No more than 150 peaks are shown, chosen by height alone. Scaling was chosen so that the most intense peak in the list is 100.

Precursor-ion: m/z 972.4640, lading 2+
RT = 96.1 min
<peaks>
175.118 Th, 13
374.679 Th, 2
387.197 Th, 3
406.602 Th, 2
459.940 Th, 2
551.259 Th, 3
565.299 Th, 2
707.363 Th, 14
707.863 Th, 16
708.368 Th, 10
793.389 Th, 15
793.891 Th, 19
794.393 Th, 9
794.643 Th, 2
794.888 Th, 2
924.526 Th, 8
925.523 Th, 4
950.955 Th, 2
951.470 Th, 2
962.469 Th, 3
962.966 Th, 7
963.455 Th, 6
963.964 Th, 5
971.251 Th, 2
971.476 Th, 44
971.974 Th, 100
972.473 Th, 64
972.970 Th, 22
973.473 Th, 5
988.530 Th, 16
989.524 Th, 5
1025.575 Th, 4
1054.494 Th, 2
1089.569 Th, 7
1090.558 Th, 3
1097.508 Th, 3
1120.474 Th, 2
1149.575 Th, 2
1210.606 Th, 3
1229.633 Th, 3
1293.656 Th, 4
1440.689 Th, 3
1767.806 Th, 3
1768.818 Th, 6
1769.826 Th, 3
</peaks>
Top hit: SIDTSM[+15.9949]GFTPLAGVAM[+15.9949]GTR 90%
Modifications: oxidation on M6 and oxidation on M16
Calculated mass: 1942.9128 Da
Matched intensity: 16%
Bonds covered: 6 of 18
Source protein: Acetate kinase (ackA, A0ABN3ZCA5)
Position in protein: 221-239
Peak annotations:
- y1, 175.12
- y5, 551.26
- y10, 988.53
- y11, 1089.57
- y13, 1293.66
- y14, 1440.69
- y10-CH4SO, 924.53
- y11-CH4SO, 1025.58
- precursor-H2O(2+), 963.46
- y10-CH4SO 13C, 925.52
- precursor-H2O(2+) 13C, 963.96

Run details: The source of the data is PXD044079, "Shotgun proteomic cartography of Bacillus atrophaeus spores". The sample comes from Bacillus atrophaeus ATCC 9372. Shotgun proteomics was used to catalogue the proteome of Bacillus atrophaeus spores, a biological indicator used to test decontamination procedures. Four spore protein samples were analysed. The sample: strain: ATCC 9372; material: spores; extract: SDS-PAGE single band, trypsin digest. The enzyme used for digestion was trypsin. The data come from Q Exactive HF.